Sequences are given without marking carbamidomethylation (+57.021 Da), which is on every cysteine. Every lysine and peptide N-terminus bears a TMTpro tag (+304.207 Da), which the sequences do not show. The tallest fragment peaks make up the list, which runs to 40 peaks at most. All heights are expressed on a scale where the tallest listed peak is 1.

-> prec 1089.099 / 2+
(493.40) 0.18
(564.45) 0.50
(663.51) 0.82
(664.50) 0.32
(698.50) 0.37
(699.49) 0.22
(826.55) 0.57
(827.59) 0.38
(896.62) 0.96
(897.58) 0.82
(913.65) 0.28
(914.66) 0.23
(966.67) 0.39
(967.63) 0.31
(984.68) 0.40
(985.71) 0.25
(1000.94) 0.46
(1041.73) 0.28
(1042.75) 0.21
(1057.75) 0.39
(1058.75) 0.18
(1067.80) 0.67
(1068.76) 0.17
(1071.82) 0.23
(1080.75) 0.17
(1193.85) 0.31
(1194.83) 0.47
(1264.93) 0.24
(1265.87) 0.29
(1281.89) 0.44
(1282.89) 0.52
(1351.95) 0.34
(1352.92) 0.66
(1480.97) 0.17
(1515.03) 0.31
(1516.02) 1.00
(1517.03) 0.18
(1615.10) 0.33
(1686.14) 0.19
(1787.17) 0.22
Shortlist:
1) STAVYSATPVPTPSLPER	very likely
Neutral mass: 2176.183 Da
Termini: one end was not made by the enzyme
Ion assignments: 698.50: y6, 896.62: y8, 1193.85: y11, 1264.93: y12, 1351.95: y13, 1515.03: y14, 493.40: b2, 564.45: b3, 663.51: b4, 826.55: b5, 913.65: b6, 984.68: b7, 1281.89: b10, 966.67: b7-H2O, 1067.80: b8-H2O, 1057.75: a8, 664.50: b4 13C, 699.49: y6 13C, 827.59: b5 13C, 985.71: b7 13C, 1068.76: b8-H2O 13C

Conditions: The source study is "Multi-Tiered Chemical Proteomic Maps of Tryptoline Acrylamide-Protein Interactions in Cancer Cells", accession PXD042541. Organism(s): Homo sapiens. Experimental condition: strain: Ramos; material: cells. Proteolysis was carried out with trypsin. Fragment ions were generated by CID. Fragment m/z values are accurate only to about 0.5.